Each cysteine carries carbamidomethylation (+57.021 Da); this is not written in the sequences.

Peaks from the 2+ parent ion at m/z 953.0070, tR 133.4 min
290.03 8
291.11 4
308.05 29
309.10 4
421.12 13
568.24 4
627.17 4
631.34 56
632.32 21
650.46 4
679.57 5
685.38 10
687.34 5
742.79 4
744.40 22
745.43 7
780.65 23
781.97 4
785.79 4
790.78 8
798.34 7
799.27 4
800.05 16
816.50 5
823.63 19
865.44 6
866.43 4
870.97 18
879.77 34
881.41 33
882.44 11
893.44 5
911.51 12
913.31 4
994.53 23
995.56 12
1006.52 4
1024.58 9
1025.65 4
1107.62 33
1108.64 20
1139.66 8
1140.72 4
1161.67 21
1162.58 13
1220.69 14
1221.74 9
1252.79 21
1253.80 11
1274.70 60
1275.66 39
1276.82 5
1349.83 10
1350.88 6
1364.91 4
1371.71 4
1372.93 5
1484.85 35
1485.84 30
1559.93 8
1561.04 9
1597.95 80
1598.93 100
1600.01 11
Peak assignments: 308.05: y2 +CE, 421.12: y3 +L, 631.34: y5 +PL, 744.40: y6 +L, 881.41: y7 +H, 994.53: y8 +L, 1107.62: y9 +L, 1220.69: y10 +I, 1349.83: y11 +E, 1559.93: y13 +PI, 780.65: y13++, 685.38: b6, 798.34: b7 +I, 911.51: b8 +L, 1024.58: b9 +L, 1161.67: b10 +H, 1274.70: b11 +L, 1371.71: b12 +P, 1484.85: b13 +L, 1597.95: b14 +L, 879.77: b15++ +C, 290.03: y2-H2O, 893.44: b8-H2O, 1006.52: b9-H2O, 632.32: y5 isotope, 745.43: y6 isotope, 799.27: b7 isotope, 882.44: y7 isotope, 995.56: y8 isotope, 1025.65: b9 isotope, 1108.64: y9 isotope, 1162.58: b10 isotope, 1221.74: y10 isotope, 1275.66: b11 isotope, 1350.88: y11 isotope, 1485.84: b13 isotope, 1561.04: y13 isotope
Peptide call: DTEPIEILLHLPLLCE [very high]
Chemical formula: C86H141N19O27S
Theoretical neutral mass: 1903.9965 Da
Precursor error: +1.5 ppm
Bonds covered: 12 of 15
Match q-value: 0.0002
From protein: 13 kDa ribonucleoprotein-associated protein (snu13, O74690)
Species: Schizosaccharomyces pombe
Neutral mass: 1903.999 Da

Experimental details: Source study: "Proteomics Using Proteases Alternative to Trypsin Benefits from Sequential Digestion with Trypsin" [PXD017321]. Sample organism: Schizosaccharomyces pombe OY26. The spectra come from LTQ Orbitrap Elite, and fragmentation was by CID. The fragment scans are low resolution (about ±0.5 m/z).